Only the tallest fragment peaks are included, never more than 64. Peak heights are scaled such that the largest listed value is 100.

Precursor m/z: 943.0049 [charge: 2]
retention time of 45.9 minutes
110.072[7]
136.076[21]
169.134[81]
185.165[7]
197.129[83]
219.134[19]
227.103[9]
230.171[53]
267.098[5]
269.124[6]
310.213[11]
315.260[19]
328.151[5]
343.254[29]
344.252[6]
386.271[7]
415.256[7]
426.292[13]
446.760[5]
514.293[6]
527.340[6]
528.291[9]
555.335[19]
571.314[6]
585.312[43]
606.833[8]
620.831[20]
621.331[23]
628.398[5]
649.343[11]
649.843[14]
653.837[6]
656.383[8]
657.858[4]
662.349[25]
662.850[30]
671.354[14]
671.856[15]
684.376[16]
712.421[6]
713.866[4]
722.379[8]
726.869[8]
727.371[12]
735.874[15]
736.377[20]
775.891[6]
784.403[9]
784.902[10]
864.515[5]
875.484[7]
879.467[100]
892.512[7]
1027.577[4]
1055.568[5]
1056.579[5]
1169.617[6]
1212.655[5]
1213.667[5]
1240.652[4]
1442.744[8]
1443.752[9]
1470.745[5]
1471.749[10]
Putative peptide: [TMT6plex]-RLETYYNATEPVIS
ID confidence: secure, 99%
Modified residues: a TMT 6/10/11-plex tag on the N-terminus; Error: +6.4 ppm; Bond coverage: 10 of 13; From protein: Adenylate kinase isoenzyme 1 (Ak1, Q9R0Y5); Protein's organism: Mus musculus; Observed mass: 1883.995 Da; Peptide ends: one end was not made by the enzyme; Order not shown by the fragments: L2-E3, T4-Y5, I13-S14
Identified fragments:
110.072[7] [unknown]
136.076[21] [imm(Y)]
169.134[81] [unknown]
185.165[7] [unknown]
197.129[83] [unknown]
219.134[19] [y2]
227.103[9] [unknown]
230.171[53] [whole tag]
267.098[5] [unknown]
269.124[6] [unknown]
310.213[11] [PVI internal]
315.260[19] [unknown]
328.151[5] [TEP internal]
343.254[29] [unknown]
344.252[6] [unknown]
386.271[7] [b1]
415.256[7] [y4]
426.292[13] [unknown]
446.760[5] [unknown]
514.293[6] [unknown]
527.340[6] [unknown]
528.291[9] [unknown]
555.335[19] [unknown]
571.314[6] [unknown]
585.312[43] [b7++]
606.833[8] [unknown]
620.831[20] [b8++]
621.331[23] [b8++ 13C]
628.398[5] [b3]
649.343[11] [unknown]
649.843[14] [unknown]
653.837[6] [unknown]
656.383[8] [unknown]
657.858[4] [unknown]
662.349[25] [b9-H2O++]
662.850[30] [b9-H2O++ 13C]
671.354[14] [b9++]
671.856[15] [b9++ 13C]
684.376[16] [unknown]
712.421[6] [b4-NH3]
713.866[4] [unknown]
722.379[8] [unknown]
726.869[8] [b10-H2O++]
727.371[12] [b10-H2O++ 13C]
735.874[15] [b10++]
736.377[20] [b10++ 13C]
775.891[6] [b11-NH3++]
784.403[9] [b11++]
784.902[10] [b11++ 13C]
864.515[5] [a5]
875.484[7] [b5-NH3]
879.467[100] [unknown]
892.512[7] [b5]
1027.577[4] [a6]
1055.568[5] [b6]
1056.579[5] [b6 13C]
1169.617[6] [b7]
1212.655[5] [a8]
1213.667[5] [a8 13C]
1240.652[4] [b8]
1442.744[8] [a10]
1443.752[9] [a10 13C]
1470.745[5] [b10]
1471.749[10] [unknown]

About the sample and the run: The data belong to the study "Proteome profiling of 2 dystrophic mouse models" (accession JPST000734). Species of origin: Mus musculus. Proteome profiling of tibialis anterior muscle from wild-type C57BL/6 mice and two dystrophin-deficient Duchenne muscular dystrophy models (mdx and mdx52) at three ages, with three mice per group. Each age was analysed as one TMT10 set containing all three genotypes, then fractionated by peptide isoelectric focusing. Sample details: strain: C57BL/6 background; material: tibialis anterior muscle; health: mixed: healthy and Duchenne muscular dystrophy models; time: 16 weeks of age; multiplexed genotypes: wild type, mdx, mdx52 (3 mice each); fraction: IEF fraction 47. Cleavage enzyme: trypsin. The spectra come from Q Exactive, and fragmentation was by HCD.